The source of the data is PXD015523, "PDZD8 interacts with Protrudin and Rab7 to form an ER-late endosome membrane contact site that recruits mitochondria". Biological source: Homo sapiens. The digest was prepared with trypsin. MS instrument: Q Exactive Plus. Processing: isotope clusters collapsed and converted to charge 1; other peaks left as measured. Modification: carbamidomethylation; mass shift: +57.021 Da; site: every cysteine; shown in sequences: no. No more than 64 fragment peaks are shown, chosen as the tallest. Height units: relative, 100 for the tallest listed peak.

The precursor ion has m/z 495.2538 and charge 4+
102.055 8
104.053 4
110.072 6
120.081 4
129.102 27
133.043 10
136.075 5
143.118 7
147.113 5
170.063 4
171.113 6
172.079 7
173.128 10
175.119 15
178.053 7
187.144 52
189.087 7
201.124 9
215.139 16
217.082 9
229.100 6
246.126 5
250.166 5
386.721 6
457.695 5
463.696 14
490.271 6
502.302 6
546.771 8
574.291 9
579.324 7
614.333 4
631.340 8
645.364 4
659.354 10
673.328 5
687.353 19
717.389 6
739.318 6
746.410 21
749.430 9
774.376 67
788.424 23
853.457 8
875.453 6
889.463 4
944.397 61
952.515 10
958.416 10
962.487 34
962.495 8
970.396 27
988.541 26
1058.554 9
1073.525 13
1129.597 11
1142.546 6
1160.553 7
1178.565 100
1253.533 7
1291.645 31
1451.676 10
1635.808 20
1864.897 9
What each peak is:
175.119	y1 +R
645.364	y5
746.410	y6 +T
875.453	y7 +E
962.487	y8 +S
1178.565	y10 +SE
1291.645	y11 +L
1451.676	y12 +C
1864.897	y16
687.353	b6
1073.525	y9-H2O
1160.553	y10-H2O
774.376	y13-NH3++
659.354	a6
102.055	imm E
133.043	imm C(cam)
Match: LKDGLCLSESETVNKER
Est. probability: 99%
Next best: -
Mods: only the fixed ones | Molecular formula: C81H140N24O31S | Cleavages seen: 9 of 16 | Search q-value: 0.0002 | Protein's organism: Homo sapiens | Neutral mass: 1976.986 Da